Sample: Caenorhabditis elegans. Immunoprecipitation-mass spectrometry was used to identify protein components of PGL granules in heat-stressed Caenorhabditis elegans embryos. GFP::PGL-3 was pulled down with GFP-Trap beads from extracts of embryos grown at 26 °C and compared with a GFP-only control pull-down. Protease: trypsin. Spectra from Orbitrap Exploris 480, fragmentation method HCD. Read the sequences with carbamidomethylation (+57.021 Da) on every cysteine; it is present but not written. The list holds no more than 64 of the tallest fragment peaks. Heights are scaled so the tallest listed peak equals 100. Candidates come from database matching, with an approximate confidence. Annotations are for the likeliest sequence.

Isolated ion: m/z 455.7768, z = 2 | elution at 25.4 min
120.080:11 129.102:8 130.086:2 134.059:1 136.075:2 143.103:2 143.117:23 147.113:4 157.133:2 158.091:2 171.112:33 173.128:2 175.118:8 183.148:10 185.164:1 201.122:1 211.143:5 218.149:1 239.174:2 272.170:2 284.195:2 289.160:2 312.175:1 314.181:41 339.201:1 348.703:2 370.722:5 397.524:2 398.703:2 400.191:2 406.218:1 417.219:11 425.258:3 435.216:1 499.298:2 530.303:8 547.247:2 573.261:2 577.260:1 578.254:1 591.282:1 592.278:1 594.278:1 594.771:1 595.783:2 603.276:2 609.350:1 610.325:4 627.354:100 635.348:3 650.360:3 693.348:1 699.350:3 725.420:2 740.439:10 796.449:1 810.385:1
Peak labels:
y(1)	175.12
y(2)	289.16
y(3)	417.22
y(4)	530.30
y(5)	627.35
y(5)++	314.18
y(6)	740.44
y(6)++	370.72
b(2)	171.11
b(3)	284.20
y(1)-NH3	158.09
y(3)-NH3	400.19
y(5)-NH3	610.33
a(2)	143.12
IP-CO internal	183.15
IP internal	211.14
PIQ internal	339.20
Possible identities:
1. AVIPIQNR	0.99
Calculated monoisotopic mass: 909.5396 Da
Precursor error: -0.6 ppm
Explained intensity: 75%
Cleavages seen: 6 of 7
From protein: Chromatin target of PRMT1 protein C-terminal domain-containing protein (CELE_Y92H12BR.2, Q9BPN9)
Position in protein: 79-86
Taxon: Caenorhabditis elegans
Residues whose order the peaks leave open: A1-V2